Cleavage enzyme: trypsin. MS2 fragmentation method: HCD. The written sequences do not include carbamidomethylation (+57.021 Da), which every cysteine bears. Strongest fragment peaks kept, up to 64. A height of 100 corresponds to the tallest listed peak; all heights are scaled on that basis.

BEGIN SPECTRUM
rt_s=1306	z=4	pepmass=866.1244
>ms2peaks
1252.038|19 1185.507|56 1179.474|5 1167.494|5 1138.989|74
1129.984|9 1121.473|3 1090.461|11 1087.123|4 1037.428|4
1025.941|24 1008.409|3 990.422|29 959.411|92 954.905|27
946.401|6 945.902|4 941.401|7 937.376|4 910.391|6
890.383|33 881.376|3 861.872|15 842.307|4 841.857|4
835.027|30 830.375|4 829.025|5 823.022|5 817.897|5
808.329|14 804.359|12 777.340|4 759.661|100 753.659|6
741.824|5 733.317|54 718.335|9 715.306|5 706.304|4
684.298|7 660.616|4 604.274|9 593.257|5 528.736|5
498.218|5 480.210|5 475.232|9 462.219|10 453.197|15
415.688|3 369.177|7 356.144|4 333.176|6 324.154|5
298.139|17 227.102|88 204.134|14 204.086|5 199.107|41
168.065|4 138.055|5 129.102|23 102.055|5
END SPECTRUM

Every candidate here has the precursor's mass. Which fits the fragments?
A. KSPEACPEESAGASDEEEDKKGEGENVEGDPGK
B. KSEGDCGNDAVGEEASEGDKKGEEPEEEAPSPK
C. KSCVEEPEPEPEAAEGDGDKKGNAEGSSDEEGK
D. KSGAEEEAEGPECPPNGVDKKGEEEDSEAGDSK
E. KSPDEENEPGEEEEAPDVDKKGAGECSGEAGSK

(C)
b and y ions matched: 1 for A, 0 for B, 36 for C, 5 for D and 0 for E.

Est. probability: 99%
Fragment ions:
y2: 204.13
y3: 333.18
y4: 462.22
y8: 808.33
y9: 937.38
y10: 1008.41
y12: 1179.47
y14^2+: 718.34
y16^2+: 804.36
y17^2+: 861.87
y18^2+: 890.38
y19^2+: 954.91
y20^2+: 990.42
y20^3+: 660.62
y21^2+: 1025.94
y21^3+: 684.30
y22^2+: 1090.46
y23^2+: 1138.99
y23^3+: 759.66
y25^2+: 1252.04
y25^3+: 835.03
y27^3+: 910.39
b4: 475.23
b5: 604.27
b6: 733.32
b7: 830.38
b7^2+: 415.69
b8: 959.41
b8^2+: 480.21
b9^2+: 528.74
b10: 1185.51
b10^2+: 593.26
b12^2+: 706.30
b13^2+: 741.82
b14^2+: 777.34
b15^2+: 841.86
y1-H2O: 129.10
y18-H2O^2+: 881.38
y19-H2O^2+: 945.90
y23-H2O^2+: 1129.98
b2-NH3: 199.11
b6-H2O: 715.31
b8-H2O: 941.40
b10-H2O: 1167.49
int. EP: 227.10
int. PEA: 298.14
int. PEP: 324.15
int. EEP: 356.14
int. PEAA: 369.18
int. EPEP: 453.20
int. PEAAE: 498.22
imm(E): 102.06
y19-H2O^2+ iso1: 946.40